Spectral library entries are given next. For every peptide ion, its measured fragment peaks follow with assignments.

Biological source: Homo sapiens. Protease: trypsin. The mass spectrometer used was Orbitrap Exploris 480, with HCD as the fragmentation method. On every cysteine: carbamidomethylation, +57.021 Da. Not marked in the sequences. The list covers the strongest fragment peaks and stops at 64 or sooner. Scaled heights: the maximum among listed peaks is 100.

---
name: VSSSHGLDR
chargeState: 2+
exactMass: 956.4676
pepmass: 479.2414
ions:
  129.102: 21
  141.103: 17
  159.112: 40  # a2
  173.845: 16
  175.118: 35  # y1
  187.106: 19  # b2
  226.992: 50
  299.157: 56  # y5++
  342.674: 48  # y6++
  386.187: 61  # y7++
  429.703: 100  # y8++
  460.249: 83  # y4
  531.671: 16
  597.307: 23  # y5
  684.337: 23  # y6
  771.368: 75  # y7
  858.401: 64  # y8
How sure: very strong, 99%

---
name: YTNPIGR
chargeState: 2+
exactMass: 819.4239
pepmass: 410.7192
ions:
  129.102: 6
  136.075: 100  # imm. Y
  157.096: 8
  175.001: 7
  175.119: 13  # y1
  181.113: 6
  192.101: 43
  214.908: 7
  221.640: 19  # y4++
  226.993: 22
  227.023: 13
  230.080: 9
  232.139: 6  # y2
  237.123: 35  # a2
  240.629: 10
  247.107: 7  # b2-H2O
  261.636: 18
  265.116: 6  # b2
  338.344: 6
  367.695: 12
  442.276: 76  # y4
  443.273: 8
  508.283: 18
  539.289: 11  # y5-NH3
  556.316: 69  # y5
  583.151: 6
  636.306: 7
  637.322: 14
  657.361: 29  # y6
  669.350: 9
  826.347: 8
How sure: very strong, 99%

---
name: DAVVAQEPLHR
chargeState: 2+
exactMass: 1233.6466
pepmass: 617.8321
ions:
  129.102: 11
  136.076: 8
  159.076: 10  # a2
  171.112: 10  # internal AV
  173.586: 7
  173.617: 10
  173.634: 10
  173.687: 7
  173.791: 8
  175.119: 16  # y1
  187.071: 57  # b2
  199.145: 10  # internal VV
  203.935: 7
  226.997: 29
  227.026: 13
  241.119: 14
  286.140: 82  # b3
  298.178: 7
  324.719: 7
  385.205: 10  # b4
  425.733: 16  # y7++
  522.315: 46  # y4
  651.355: 19  # y5
  699.611: 8
  779.421: 43  # y6
  780.411: 11
  850.449: 100  # y7
  885.492: 8
  949.521: 69  # y8
  950.537: 31
How sure: very strong, 99%